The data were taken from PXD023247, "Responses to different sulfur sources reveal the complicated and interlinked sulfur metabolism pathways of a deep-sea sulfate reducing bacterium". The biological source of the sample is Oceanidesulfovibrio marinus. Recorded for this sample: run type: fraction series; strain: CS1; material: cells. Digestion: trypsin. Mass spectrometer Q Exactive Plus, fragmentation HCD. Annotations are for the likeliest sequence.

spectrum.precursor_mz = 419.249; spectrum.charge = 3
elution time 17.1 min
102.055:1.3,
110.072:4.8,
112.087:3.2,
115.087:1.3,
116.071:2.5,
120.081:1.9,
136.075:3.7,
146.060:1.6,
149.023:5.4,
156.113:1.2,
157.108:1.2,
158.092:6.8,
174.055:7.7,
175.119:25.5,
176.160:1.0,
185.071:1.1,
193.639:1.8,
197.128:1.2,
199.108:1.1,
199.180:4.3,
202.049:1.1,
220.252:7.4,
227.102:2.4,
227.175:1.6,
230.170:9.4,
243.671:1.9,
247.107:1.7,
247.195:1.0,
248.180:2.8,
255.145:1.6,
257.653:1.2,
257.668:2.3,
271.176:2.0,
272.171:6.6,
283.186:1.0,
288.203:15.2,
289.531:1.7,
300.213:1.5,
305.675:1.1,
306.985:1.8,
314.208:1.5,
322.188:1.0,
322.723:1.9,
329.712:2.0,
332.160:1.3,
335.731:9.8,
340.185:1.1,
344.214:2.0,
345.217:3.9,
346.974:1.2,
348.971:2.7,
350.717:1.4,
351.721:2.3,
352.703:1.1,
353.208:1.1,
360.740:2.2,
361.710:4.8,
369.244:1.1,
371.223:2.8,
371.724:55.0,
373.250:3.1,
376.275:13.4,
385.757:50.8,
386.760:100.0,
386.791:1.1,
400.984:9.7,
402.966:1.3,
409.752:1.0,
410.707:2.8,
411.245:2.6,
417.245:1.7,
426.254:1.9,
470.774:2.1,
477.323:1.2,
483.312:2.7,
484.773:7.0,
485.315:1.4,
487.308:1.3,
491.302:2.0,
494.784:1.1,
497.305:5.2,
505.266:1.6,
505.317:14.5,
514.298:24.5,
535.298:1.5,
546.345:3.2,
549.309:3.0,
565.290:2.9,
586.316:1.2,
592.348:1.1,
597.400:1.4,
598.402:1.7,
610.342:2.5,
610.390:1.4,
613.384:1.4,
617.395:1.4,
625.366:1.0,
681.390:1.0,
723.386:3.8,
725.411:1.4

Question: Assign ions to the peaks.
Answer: 175.12 y1 +R, 288.20 y2 +L, 417.25 y3 +E, 514.30 y4 +P, 257.65 y4^2, 193.64 b1^2 +(+229.16)-R, 257.67 b2^2 +Q, 314.21 b3^2 +L, 371.72 b4^2 +D, 484.77 b6^2 +PE, 157.11 y1-H2O, 158.09 y1-NH3, 271.18 y2-NH3, 497.31 b2-NH3, 610.39 b3-NH3, 725.41 b4-NH3, 411.25 b5-H2O^2, 340.19 internal PEL, 102.06 E immonium, 112.09 R-NH3 immonium, 230.17 cleaved tag

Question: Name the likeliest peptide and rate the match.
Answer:
#1 (+229.16)-RQLDPELR, probability 0.99

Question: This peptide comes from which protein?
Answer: ATP-dependent protease ATPase subunit HslU (hslU, A0A6P1ZLK7), residues 40 to 47.